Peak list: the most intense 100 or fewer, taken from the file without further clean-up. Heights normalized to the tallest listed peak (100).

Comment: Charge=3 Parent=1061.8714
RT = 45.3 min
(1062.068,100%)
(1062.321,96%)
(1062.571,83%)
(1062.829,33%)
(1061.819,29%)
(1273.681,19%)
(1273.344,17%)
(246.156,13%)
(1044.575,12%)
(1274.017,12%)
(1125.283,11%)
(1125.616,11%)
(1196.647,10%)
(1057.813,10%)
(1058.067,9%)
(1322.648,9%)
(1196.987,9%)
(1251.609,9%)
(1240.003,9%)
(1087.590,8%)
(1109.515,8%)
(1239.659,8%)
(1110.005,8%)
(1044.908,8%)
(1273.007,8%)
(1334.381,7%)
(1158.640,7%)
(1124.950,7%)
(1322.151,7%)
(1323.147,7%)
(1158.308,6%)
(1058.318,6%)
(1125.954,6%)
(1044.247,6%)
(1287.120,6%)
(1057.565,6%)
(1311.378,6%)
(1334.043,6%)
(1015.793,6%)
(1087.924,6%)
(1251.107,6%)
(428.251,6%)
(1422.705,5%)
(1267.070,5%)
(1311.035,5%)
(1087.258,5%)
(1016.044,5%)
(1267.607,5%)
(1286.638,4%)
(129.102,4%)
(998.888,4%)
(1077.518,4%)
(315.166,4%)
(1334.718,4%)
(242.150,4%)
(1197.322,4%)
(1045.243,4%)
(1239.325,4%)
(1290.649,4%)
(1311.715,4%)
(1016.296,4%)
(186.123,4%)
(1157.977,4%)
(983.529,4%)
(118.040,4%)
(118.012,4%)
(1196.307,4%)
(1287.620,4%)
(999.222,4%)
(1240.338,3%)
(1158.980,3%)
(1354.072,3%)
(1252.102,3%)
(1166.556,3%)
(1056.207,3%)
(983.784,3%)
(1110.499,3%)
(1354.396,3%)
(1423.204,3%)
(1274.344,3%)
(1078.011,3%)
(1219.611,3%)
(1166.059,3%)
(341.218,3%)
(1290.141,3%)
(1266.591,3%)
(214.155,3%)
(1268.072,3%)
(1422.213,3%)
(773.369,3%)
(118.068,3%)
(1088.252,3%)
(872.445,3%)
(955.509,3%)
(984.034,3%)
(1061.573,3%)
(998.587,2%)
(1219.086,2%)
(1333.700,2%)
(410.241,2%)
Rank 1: QLVSIAAGLIPFLEHDDANRALM[+15.9949]GSNMQR
Est. probability: 0.60
Also possible: QLVSIAAGLIPFLEHDDANRALMGSNM[+15.9949]QR (prob. 0.25)
From protein: DNA-directed RNA polymerase subunit beta (rpoB, B2UQY2)
Fragment matches, assuming the first: 214.155 a2+, 242.150 b2+, 341.218 b3+, 410.241 b4-H2O+, 428.251 b4+, 1077.518 y19-CH4SO++, 1078.011 y19-CH4SO++ isotope, 1109.515 y19++, 1166.059 y20++, 1166.556 y20++ isotope, 1251.107 y22++, 1251.609 y22++ isotope, 1252.102 y22++ 2nd isotope, 1286.638 y23++, 1290.141 y24-CH4SO++, 1290.649 y24-CH4SO++ isotope, 1322.151 y24++, 1322.648 y24++ isotope, 1323.147 y24++ 2nd isotope, 1422.213 y26++, 1422.705 y26++ isotope, 1423.204 y26++ 2nd isotope

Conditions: Sample species: Akkermansia muciniphila ATCC BAA-835. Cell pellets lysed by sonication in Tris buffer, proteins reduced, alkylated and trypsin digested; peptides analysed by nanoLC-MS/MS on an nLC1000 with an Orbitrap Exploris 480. The sample: strain: MucT (ATCC BAA-835); material: cells; medium: basal medium; treatment: vehicle control; time: 12 h. The proteins were cleaved with trypsin. Acquisition details: instrument Orbitrap Exploris 480, fragmentation HCD.